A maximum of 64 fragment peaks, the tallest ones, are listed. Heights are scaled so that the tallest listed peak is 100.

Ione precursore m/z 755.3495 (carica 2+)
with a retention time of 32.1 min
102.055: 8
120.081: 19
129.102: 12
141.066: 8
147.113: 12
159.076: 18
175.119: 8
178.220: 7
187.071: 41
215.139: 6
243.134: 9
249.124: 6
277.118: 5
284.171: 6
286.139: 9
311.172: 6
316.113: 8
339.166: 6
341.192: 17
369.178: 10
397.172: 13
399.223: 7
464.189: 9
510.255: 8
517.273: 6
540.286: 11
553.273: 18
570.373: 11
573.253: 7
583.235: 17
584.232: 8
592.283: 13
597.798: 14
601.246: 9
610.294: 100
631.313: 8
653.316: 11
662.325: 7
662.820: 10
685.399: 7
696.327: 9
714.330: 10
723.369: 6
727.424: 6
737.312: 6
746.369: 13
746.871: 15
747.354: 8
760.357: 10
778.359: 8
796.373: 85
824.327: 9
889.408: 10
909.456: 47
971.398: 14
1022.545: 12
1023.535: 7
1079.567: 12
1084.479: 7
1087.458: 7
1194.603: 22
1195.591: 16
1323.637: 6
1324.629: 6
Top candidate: GEEN(deam)GLLWGPDGHK (confidence 99%)
Chemical formula: C66H96N18O23 | Calculated mass: 1508.6896 Da | Precursor mass error: -3.4 ppm | Bond coverage: 11 of 13 | Precursor neutral mass: 1508.684 Da
Peak annotations:
102.055: 8 [E immonium]
120.081: 19 [n/a]
129.102: 12 [y1-H2O]
141.066: 8 [n/a]
147.113: 12 [y1]
159.076: 18 [a2]
175.119: 8 [n/a]
178.220: 7 [n/a]
187.071: 41 [b2]
215.139: 6 [n/a]
243.134: 9 [n/a]
249.124: 6 [n/a]
277.118: 5 [n/a]
284.171: 6 [y2]
286.139: 9 [int. N(deam)GL]
311.172: 6 [n/a]
316.113: 8 [b3]
339.166: 6 [n/a]
341.192: 17 [y3]
369.178: 10 [n/a]
397.172: 13 [n/a]
399.223: 7 [int. N(deam)GLL]
464.189: 9 [n/a]
510.255: 8 [n/a]
517.273: 6 [n/a]
540.286: 11 [y10++]
553.273: 18 [y5]
570.373: 11 [n/a]
573.253: 7 [a6]
583.235: 17 [b6-H2O]
584.232: 8 [b6-H2O M+1]
592.283: 13 [y6-H2O]
597.798: 14 [y11++]
601.246: 9 [b6]
610.294: 100 [y6]
631.313: 8 [n/a]
653.316: 11 [y12-H2O++]
662.325: 7 [y12++]
662.820: 10 [y12++ M+1]
685.399: 7 [n/a]
696.327: 9 [b7-H2O]
714.330: 10 [b7]
723.369: 6 [n/a]
727.424: 6 [n/a]
737.312: 6 [n/a]
746.369: 13 [n/a]
746.871: 15 [n/a]
747.354: 8 [n/a]
760.357: 10 [n/a]
778.359: 8 [y7-H2O]
796.373: 85 [y7]
824.327: 9 [n/a]
889.408: 10 [n/a]
909.456: 47 [y8]
971.398: 14 [n/a]
1022.545: 12 [y9]
1023.535: 7 [y9 M+1]
1079.567: 12 [y10]
1084.479: 7 [n/a]
1087.458: 7 [n/a]
1194.603: 22 [n/a]
1195.591: 16 [n/a]
1323.637: 6 [y12]
1324.629: 6 [y12 M+1]

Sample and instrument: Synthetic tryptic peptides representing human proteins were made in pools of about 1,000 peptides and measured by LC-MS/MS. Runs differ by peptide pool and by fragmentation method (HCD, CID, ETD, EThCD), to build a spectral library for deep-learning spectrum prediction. Recorded for this sample: run type: standard; material: synthetic tryptic peptide pool. The instrument in this experiment was Orbitrap Fusion ETD; ions were fragmented by HCD. Sample: chemically synthesised peptides.